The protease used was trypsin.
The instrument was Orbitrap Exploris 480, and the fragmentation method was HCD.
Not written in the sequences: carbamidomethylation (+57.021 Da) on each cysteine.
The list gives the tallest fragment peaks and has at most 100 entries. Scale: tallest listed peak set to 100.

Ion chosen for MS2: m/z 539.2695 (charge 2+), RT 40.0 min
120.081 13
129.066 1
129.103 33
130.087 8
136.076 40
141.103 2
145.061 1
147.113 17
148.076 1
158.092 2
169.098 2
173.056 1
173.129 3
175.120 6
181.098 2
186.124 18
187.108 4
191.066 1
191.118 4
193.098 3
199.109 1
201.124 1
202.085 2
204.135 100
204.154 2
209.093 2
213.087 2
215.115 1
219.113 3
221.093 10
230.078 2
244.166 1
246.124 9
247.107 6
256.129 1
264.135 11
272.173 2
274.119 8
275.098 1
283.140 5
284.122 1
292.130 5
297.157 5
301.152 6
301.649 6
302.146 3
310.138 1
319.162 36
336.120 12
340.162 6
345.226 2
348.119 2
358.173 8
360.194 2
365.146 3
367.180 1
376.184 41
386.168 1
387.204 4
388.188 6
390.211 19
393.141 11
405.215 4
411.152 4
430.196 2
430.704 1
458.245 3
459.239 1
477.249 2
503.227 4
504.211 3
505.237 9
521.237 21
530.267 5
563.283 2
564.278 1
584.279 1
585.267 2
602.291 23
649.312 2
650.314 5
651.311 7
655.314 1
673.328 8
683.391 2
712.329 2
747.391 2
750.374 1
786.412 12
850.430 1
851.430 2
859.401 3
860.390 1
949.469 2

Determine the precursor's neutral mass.
1076.524 Da [(m/z − 1.00728) × 2].

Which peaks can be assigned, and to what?
- 136.076: Imm-Y
- 602.291: y6
- 390.211: y4
- 786.412: y8
- 264.135: a2
- 505.237: y5
- 673.328: y7
- 274.119: b2-H2O
- 301.649: y6 2+
- 175.120: y1
- 388.188: b3-NH3
- 292.130: b2
- 530.267: precursor-H2O 2+
- 387.204: b3-H2O
- 405.215: b3
- 302.146: y3-NH3
- 458.245: b4-H2O
- 949.469: y9
- 585.267: y6-NH3
- 158.092: y1-NH3
- 284.122: int APN(deam)
- 584.279: y6-H2O
- 655.314: y7-H2O

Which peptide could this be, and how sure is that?
QYLAPN(deam)AGSR
How sure: 99%

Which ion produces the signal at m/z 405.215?
m/z 405.215: b3, the first 3 residues (QYL), charge 1+.

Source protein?
Putative cuticle protein (BmorCPR15, C0H6K6), residues 256 to 265.

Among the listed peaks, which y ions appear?
y1, y4, y5, y6, y7, y8 and y9.

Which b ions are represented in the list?
b2 and b3.